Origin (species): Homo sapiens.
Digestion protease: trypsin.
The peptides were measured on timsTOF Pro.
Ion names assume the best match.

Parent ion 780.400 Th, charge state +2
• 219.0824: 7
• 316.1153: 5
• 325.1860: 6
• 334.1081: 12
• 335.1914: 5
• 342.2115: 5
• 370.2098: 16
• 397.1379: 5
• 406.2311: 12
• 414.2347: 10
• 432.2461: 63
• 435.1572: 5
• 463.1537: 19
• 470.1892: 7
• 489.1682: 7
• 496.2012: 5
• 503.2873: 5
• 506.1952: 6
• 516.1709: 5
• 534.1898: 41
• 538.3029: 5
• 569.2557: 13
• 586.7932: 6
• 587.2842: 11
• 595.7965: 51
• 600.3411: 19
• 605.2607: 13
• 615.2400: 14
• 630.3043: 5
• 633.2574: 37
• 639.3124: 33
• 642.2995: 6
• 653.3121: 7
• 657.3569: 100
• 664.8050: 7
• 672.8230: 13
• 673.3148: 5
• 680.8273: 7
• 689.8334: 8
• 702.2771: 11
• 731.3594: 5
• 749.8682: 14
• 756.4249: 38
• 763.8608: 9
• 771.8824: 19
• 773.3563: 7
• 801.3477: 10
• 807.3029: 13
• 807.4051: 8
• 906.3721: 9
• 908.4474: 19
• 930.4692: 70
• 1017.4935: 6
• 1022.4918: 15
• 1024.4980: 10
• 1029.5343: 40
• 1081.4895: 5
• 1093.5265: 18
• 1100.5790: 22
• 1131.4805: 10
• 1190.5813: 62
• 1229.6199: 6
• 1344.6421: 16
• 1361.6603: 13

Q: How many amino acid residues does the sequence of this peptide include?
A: A total of 15 residues.

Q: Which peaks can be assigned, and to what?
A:
mz,ion
342.21,a4
370.21,b4
406.23,y4
538.30,b6
586.79,y11-H2O++
587.28,y11-NH3++
595.80,y11++
672.82,y13-NH3++
771.88,precursor-NH3++
807.41,y7
908.45,y8
1022.49,y9
1093.53,y10
1190.58,y11
1344.64,y13-NH3
1361.66,y13

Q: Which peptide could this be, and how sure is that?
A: VVGNPANTNC[Propionamide]LTASK (0.99)

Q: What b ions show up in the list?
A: b4 and b6.

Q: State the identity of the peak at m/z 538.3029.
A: The peak at m/z 538.3029 is the ion b6, which here means the first 6 residues (VVGNPA), charge 1+.

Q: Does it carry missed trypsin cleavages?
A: Zero.

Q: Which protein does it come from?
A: Malate dehydrogenase, cytoplasmic (MDH1, P40925), residues 128 to 142.